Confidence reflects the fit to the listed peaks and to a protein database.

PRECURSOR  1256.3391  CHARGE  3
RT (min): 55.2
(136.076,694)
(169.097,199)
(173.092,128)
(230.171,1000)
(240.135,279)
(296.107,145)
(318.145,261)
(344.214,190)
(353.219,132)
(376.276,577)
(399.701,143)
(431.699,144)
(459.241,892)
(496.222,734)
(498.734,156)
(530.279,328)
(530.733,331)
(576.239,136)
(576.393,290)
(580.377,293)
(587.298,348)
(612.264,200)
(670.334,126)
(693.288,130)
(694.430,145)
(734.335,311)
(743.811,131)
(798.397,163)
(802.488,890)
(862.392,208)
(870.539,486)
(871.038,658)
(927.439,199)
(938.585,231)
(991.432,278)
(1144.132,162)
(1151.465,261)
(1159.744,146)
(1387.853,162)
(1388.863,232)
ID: [TMT6plex]-NDAGM[Oxidation]QEC[Carbamidomethyl]YATLSVLEPAAIVEK[TMT6plex]PESIK[TMT6plex]
Certainty: 0.99
Modified residues: a TMT 6/10/11-plex tag on the N-terminus, oxidation on M5, carbamidomethylation on C8, a TMT 6/10/11-plex tag on K23 and a TMT 6/10/11-plex tag on K28
Chemical formula: C156[13C]12H275N36[15N]3O53S2
Calculated mass: 3765.9777 Da
Error: +4.7 ppm
Explained intensity: 77%
Observed mass: 3765.995 Da
Order taken from the database: Y9-E16, P17-I20, V21-E22, S26-I27
Explained peaks: y1 (376.28) | y3 (576.39) | y4²⁺ (353.22) | y5 (802.49) | y6 (1159.74) | y6²⁺ (580.38) | y8 (1387.85) | y8²⁺ (694.43) | y12²⁺ (870.54) | b1 (344.21) | b2 (459.24) | b3 (530.28) | b4 (587.30) | b5 (734.34) | b6 (862.39) | b7 (991.43) | b8 (1151.47) | b5-CH4SO (670.33) | b6-CH4SO (798.40) | b7-CH4SO (927.44) | internal PA (169.10) | internal AT (173.09) | internal PAA (240.14) | imm. Y (136.08) | whole tag (230.17) | y12²⁺ iso1 (871.04) | y8 iso1 (1388.86)

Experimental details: Organism of origin: Mus musculus. Experimental condition: strain: C57BL/6 background; material: tibialis anterior muscle; health: mixed: healthy and Duchenne muscular dystrophy models; multiplexed genotypes: wild type, mdx, mdx52 (3 mice each); fraction: IEF fraction 49. The digestion used trypsin. MS instrument: Q Exactive | fragmentation: HCD.